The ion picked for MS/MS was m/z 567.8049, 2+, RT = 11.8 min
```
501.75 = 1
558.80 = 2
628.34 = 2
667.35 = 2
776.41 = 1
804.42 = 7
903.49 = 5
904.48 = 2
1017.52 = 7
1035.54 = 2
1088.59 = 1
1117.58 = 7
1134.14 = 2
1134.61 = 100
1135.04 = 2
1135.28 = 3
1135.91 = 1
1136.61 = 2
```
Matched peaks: 667.35: b6, 804.42: b7, 903.49: b8, 1017.52: b9, 776.41: y7-H2O, 558.80: prec-H2O^2+, 1134.61: prec, 904.48: b8 isotope
Proposed peptide: RPSQPTHVNV
Match probability: 90%
Modifications: none; Chemical formula: C48H79N17O15; Calculated mass: 1133.5942 Da; Matched intensity: 84%; Bond coverage: 4 of 9; Protein match: Transmembrane protein 176B (TMEM176B, Q3YBM2); Position in protein: 16-25; Stretches of unproven order: R1-T6

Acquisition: The sample under study is from Homo sapiens. Experimental condition: material: pancreatic islets; clinical group: non-diabetic donor; treatment: none (untreated); extract: HLA class I-bound peptides (W6/32 immunoprecipitation). Protease digestion: not performed. The spectra were recorded on timsTOF SCP.